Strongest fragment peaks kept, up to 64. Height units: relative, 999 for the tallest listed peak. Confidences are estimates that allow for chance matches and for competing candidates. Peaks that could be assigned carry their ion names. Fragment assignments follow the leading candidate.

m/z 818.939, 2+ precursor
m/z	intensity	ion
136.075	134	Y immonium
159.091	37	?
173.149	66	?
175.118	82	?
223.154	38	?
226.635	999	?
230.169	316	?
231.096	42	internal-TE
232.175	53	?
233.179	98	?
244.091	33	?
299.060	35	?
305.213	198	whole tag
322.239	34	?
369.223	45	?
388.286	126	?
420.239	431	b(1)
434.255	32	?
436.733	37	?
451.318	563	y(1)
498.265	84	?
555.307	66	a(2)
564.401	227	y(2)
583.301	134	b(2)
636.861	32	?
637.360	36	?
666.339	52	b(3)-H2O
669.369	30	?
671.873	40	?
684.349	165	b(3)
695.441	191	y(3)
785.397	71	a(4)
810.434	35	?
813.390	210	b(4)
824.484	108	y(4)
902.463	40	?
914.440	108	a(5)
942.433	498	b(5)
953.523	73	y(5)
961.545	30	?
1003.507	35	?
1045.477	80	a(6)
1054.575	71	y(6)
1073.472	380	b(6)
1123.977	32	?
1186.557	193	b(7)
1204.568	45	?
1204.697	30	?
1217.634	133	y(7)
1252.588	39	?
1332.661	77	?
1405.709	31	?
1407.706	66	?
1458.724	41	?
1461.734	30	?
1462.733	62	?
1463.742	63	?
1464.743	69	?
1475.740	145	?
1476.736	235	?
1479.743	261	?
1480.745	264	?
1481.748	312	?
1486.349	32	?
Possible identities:
1. [TMTpro]-DYTEEMLK[TMTpro] - 0.99
Theoretical neutral mass: 1635.8675 Da; Intensity explained: 49%; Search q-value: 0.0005; Species: Mus musculus; Observed mass: 1635.863 Da

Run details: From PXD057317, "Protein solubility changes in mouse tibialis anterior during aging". The origin of the sample is Mus musculus. Sample conditions: material: tibialis anterior muscle; fraction: 54. Digestion protease: trypsin. The mass spectrometer used was Orbitrap Exploris 480, with HCD as the fragmentation method.